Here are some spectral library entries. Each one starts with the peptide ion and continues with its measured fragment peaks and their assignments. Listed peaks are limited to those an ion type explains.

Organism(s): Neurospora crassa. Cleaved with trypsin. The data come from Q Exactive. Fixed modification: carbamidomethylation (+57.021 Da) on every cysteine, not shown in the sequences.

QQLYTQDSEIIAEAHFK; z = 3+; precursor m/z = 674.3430
101.071   249 "a1"
102.055   196 "imm. E"
110.072   999 "imm. H"
120.081   471 "imm. F"
129.103   767 "y1-H2O"
130.087   215 "y1-NH3"
136.076   499 "imm. Y"
147.113   312 "y1"
240.097   277 "b2-NH3"
294.182   173 "y2"
312.155   131 "int(SEI-H2O)"
330.167   283 "int(SEI)"
353.181   218 "b3-NH3"
409.182   143 "int(AEAH)"
431.240   183 "y3"
502.280   179 "y4"
631.320   165 "y5"
702.358   484 "y6"
815.442   444 "y7"
P(correct): 90%